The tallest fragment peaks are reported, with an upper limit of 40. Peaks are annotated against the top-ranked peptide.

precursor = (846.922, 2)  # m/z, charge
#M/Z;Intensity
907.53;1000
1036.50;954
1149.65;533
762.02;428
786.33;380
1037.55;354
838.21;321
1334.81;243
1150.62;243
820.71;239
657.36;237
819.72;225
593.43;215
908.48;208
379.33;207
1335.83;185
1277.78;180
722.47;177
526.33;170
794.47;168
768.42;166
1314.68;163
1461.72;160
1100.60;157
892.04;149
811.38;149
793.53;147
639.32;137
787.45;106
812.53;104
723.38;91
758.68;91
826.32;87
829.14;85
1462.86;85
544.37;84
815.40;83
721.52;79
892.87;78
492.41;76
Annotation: y3 +FGR at 379.33, y4 +L at 492.41, y5 +T at 593.43, y6 +E at 722.47, y7 +A at 793.53, y9 +GG at 907.53, y10 +E at 1036.50, y11 +I at 1149.65, y13 +GA at 1277.78, y14 +G at 1334.81, y16++ +GM at 762.02, b7 at 544.37, b8 +I at 657.36, b9 +E at 786.33, b13 at 1100.60, b15 +TL at 1314.68, b16 +F at 1461.72, b7-H2O at 526.33, b9-H2O at 768.42, b8-H2O or y13++ at 639.32, p-H2O++ at 838.21, y6 isotope at 723.38, b9 isotope at 787.45, y9 isotope at 908.48, y10 isotope at 1037.55, y11 isotope at 1150.62, y14 isotope at 1335.83, b16 isotope at 1462.86
Proposed sequence: VAGMGGAIEGGAETLFGR
Estimated probability: 99%
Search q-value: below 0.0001; Source protein: Protein-export membrane protein SecG (secG, A0A0U3FEV5); Residues: 27-44; Taxon: Eubacterium limosum; Neutral mass: 1691.829 Da; Order taken from the database: V1-A2, G3-M4, G6-A7, G17-R18

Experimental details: Sample from Eubacterium limosum. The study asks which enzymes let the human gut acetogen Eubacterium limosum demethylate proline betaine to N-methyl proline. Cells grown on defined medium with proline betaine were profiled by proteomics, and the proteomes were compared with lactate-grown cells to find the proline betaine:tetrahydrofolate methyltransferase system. Sample details: strain: ATCC 8486; material: cells; medium: defined medium with 50 mM proline betaine; treatment: growth substrate proline betaine. The enzyme used for digestion was trypsin. Acquisition instrument: Orbitrap Fusion. Low-resolution MS/MS; allow 0.5 m/z on fragment masses.